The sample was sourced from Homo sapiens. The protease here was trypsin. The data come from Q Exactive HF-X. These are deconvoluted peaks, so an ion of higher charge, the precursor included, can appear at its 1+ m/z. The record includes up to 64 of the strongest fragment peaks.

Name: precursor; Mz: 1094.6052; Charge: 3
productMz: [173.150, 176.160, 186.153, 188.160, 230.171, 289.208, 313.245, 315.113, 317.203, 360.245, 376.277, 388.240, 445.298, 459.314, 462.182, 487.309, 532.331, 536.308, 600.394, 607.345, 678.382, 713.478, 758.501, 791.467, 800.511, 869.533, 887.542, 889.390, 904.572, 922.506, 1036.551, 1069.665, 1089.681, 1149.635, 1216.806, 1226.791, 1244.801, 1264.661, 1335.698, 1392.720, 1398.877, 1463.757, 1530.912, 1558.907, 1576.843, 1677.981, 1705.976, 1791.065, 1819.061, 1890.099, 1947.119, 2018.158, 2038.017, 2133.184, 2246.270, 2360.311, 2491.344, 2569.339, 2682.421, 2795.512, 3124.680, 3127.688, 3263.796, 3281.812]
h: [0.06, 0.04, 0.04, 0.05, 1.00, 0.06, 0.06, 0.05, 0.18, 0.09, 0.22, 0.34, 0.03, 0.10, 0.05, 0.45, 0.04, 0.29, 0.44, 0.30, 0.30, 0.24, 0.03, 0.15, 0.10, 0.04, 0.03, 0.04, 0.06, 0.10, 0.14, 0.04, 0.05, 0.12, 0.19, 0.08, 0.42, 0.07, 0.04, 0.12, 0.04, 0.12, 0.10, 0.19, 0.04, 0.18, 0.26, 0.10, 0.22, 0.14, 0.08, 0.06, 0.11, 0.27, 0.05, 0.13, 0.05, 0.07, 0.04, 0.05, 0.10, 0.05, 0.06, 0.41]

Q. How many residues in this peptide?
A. Number of residues: 25.

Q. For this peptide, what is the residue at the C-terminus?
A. Lysine, symbol K.

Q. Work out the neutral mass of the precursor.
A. 3280.794 Da. Working: subtract the proton mass 1.00728 from the m/z, then multiply by 3.

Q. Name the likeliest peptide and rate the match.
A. (+229.16)-SAVLISSK(+229.16)PGC(+57.02)FIAGADINMLAAC(+57.02)K(+229.16) (confidence 0.99)

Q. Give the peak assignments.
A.
* 376.277 = y1
* 536.308 = y2
* 607.345 = y3
* 678.382 = y4
* 791.467 = y5
* 922.506 = y6
* 1036.551 = y7
* 1149.635 = y8
* 1264.661 = y9
* 1335.698 = y10
* 1392.720 = y11
* 1463.757 = y12
* 1576.843 = y13
* 2038.017 = y17
* 2569.339 = y20
* 2682.421 = y21
* 2795.512 = y22
* 317.203 = b1
* 388.240 = b2
* 487.309 = b3
* 600.394 = b4
* 713.478 = b5
* 800.511 = b6
* 887.542 = b7
* 1244.801 = b8
* 1398.877 = b10
* 1558.907 = b11
* 1705.976 = b12
* 1819.061 = b13
* 1890.099 = b14
* 1947.119 = b15
* 2018.158 = b16
* 2133.184 = b17
* 2246.270 = b18
* 2360.311 = b19
* 2491.344 = b20
* 869.533 = b7-18
* 1226.791 = b8-18
* 289.208 = a1
* 360.245 = a2
* 459.314 = a3
* 1216.806 = a8
* 1530.912 = a11
* 1677.981 = a12
* 1791.065 = a13
* 3281.812 = p
* 315.113 = int PGC(+57.02)
* 445.298 = int SK(+229.16)
* 462.182 = int PGC(+57.02)F
* 532.331 = int SSK(+229.16)
* 230.171 = intact tag

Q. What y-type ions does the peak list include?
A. y1, y2, y3, y4, y5, y6, y7, y8, y9, y10, y11, y12, y13, y17, y20, y21 and y22.

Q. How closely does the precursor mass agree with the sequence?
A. Taking 1094.6058 as the calculated m/z, the error equals -0.5 ppm.

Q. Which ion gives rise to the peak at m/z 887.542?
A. The ion b7 accounts for m/z 887.542: the first 7 residues (SAVLISS), charge 1+.

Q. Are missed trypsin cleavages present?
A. None were missed.